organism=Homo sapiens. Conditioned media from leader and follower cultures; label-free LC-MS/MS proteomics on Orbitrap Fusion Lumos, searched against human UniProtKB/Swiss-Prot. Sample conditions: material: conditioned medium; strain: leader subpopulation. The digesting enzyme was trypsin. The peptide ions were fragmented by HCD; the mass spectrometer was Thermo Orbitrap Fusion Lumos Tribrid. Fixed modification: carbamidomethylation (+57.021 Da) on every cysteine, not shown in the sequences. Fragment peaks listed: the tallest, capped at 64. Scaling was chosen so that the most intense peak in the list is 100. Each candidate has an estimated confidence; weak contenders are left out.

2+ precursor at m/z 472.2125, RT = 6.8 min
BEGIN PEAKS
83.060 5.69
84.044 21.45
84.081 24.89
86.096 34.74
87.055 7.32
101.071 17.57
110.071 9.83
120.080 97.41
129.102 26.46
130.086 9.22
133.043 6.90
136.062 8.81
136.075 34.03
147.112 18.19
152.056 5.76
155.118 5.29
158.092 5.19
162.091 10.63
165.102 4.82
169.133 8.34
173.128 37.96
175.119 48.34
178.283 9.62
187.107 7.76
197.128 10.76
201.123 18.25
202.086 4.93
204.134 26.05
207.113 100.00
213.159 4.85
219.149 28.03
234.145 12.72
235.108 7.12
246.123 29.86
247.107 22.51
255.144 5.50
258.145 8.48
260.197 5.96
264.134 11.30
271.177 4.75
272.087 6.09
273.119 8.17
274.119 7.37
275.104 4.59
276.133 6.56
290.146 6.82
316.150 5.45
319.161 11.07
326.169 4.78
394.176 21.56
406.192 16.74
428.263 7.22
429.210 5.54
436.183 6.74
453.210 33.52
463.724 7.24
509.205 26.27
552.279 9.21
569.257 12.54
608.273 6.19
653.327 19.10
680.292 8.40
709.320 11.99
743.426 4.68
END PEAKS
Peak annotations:
147.112 → y1+ +K
234.145 → y2+ +S
394.176 → y3+ +C
509.205 → y4+ +D
608.273 → y5+ +V
709.320 → y6+ +T
235.108 → b2+ +SF
129.102 → y1-H2O+
130.086 → y1-NH3+
207.113 → a2+
316.150 → internal TVD
84.081 → imm. K-NH3
120.080 → imm. F
133.043 → imm. C(cam)
Candidate: SFTVDCSK
Confidence: 0.95
Molecular formula: C39H62N10O15S | Mass error: -1.3 ppm | Matched intensity: 37% | Bonds covered: 6 of 7 | Precursor neutral mass: 942.410 Da | Order not fixed by the main ion series: S1-F2